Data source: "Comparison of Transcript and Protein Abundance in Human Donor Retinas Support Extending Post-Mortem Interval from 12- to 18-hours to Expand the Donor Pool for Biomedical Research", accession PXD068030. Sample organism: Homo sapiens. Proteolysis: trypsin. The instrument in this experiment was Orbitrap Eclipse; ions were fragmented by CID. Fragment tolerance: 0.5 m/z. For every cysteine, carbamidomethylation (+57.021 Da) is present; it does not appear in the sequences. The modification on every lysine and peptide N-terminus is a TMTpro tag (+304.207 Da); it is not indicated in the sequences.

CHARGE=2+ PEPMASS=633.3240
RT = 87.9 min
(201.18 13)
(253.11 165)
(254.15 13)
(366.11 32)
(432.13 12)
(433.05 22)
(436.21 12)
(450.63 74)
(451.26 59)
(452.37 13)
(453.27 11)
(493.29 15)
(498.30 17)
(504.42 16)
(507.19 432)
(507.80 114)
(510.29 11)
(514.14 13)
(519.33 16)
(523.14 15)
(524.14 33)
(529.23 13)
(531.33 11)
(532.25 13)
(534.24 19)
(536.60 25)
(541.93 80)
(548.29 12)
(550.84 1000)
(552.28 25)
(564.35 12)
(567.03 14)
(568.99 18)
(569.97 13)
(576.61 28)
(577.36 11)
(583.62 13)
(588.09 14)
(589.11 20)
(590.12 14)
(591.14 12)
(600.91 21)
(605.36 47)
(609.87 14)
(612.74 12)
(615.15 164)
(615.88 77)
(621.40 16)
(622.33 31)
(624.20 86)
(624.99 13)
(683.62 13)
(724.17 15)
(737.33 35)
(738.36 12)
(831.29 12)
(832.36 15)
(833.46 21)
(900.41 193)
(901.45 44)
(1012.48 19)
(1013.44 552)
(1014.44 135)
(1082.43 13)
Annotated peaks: 253.11 y2 | 366.11 y3 | 622.33 b3 | 737.33 b4 | 900.41 b5 | 1013.44 b6 | 605.36 b3-NH3 | 624.20 precursor-H2O^2 | 738.36 b4 iso1 | 901.45 b5 iso1 | 1014.44 b6 iso1
Best candidate: MSVDYISF
Estimated confidence: 99%
Modifications: only the fixed ones
Chemical formula: C52[13C]7H89N9[15N]2O17S
Precursor mass error: +0.0 ppm
Share of listed intensity explained: 33%
Source protein: Cleavage and polyadenylation specificity factor subunit 3 (CPSF3, Q9UKF6)
Residues: 386-393
Species: Homo sapiens
Order taken from the database: M1-V3, S7-F8